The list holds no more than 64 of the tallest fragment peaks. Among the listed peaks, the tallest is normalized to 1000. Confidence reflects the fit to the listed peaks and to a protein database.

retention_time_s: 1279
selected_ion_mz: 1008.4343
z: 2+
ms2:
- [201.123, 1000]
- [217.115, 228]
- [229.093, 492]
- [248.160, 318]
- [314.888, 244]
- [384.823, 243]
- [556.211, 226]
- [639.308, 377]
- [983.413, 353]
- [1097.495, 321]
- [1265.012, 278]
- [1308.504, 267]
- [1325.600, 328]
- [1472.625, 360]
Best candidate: DINNSFNNNTNENNYTK
Confidence in the match: good
Mods: none; Monoisotopic mass: 2014.8617 Da; Precursor mass error: -3.8 ppm; Intensity explained: 57%; Bond coverage: 4 of 16; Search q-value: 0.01; Observed mass: 2014.854 Da; Order taken from the database: D1-S5, F6-N8, N9-E12, N13-Y15, T16-K17
Peak identities: 201.12 (a2), 229.09 (internal NN), 248.16 (y2), 639.31 (y5), 1097.50 (y9), 1472.63 (y12)

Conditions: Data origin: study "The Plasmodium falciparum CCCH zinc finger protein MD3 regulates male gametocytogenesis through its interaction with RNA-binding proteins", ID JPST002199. Conditions of this sample: organism: Plasmodium falciparum. The digesting enzyme was trypsin. Tandem mass spectra were obtained by HCD.